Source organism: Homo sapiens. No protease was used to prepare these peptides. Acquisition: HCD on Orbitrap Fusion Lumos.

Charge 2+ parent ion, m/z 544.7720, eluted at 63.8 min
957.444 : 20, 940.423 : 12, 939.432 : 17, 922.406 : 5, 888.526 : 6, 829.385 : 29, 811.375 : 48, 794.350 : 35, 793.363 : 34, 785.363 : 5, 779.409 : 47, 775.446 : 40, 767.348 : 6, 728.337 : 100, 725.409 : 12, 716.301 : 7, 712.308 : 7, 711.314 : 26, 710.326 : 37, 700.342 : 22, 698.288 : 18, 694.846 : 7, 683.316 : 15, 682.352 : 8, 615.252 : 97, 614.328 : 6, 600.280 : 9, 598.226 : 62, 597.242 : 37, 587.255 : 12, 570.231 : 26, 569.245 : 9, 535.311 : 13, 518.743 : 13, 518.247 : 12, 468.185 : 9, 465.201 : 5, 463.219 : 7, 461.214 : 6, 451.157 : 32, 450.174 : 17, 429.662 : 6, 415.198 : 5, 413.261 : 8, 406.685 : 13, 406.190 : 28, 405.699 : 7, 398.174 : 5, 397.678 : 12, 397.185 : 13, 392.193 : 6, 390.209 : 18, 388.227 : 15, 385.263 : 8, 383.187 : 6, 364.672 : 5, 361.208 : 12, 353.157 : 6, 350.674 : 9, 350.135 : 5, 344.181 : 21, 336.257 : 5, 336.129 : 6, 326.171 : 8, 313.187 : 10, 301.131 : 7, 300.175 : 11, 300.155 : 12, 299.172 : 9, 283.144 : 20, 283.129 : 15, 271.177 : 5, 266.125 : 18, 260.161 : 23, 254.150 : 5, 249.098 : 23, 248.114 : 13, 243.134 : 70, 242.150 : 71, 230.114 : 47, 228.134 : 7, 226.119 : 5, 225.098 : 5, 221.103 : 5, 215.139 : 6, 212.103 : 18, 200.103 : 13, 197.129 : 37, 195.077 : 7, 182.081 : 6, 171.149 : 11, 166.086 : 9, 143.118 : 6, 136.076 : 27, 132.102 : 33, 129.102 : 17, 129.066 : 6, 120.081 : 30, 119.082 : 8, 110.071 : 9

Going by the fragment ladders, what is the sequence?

Precursor m/z 544.7720 at 2+ works out to 1087.529 Da neutral mass.

y ladder, read from the C-terminal end, beginning with water plus a proton (19.018):
y1 132.102: +113.084 = L/I
y2 260.161: +128.059 = Q
y3 361.208: +101.047 = T
Subtracting the last y ion from MH+: 727.33 = an unread stretch

The b ions, taken from the N-terminus, build up from a proton (1.007):
b2 266.125: +265.118 = a mass that would fit H + Q
b3 353.157: +87.032 = S
b4 468.185: +115.028 = D
b5 615.252: +147.067 = F
b6 728.337: +113.085 = L/I
b7 829.385: +101.048 = T
b8 957.444: +128.059 = Q
Final b -> MH+ less water: 113.08 = L/I

That gives {265.118}SDFLTQL; these steps do not settle the rest. L stands for leucine or isoleucine, which have the same mass.

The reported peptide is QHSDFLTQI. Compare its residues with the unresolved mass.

The gap of 265.118 is QH, calculated 265.117.
Peptide mass: 1087.530 Da (calculated).

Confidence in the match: secure
Annotation: 132.102 y1, 260.161 y2, 361.208 y3, 266.125 b2, 353.157 b3, 468.185 b4, 615.252 b5, 728.337 b6, 364.672 b6(2+), 829.385 b7, 415.198 b7(2+), 957.444 b8, 242.150 y2-H2O, 243.134 y2-NH3, 344.181 y3-NH3, 248.114 b2-H2O, 249.098 b2-NH3, 336.129 b3-NH3, 450.174 b4-H2O, 451.157 b4-NH3, 597.242 b5-H2O, 598.226 b5-NH3, 710.326 b6-H2O, 711.314 b6-NH3, 811.375 b7-H2O, 406.190 b7-H2O(2+), 406.685 b7-NH3(2+), 939.432 b8-H2O, 940.423 b8-NH3, 587.255 a5, 700.342 a6, 197.129 internal-LT-H2O, 212.103 internal-TQ-H2O, 215.139 internal-LT, 225.098 internal-HS, 230.114 internal-TQ, 350.135 internal-SDF, 463.219 internal-SDFL, 110.071 imm(H), 120.081 imm(F)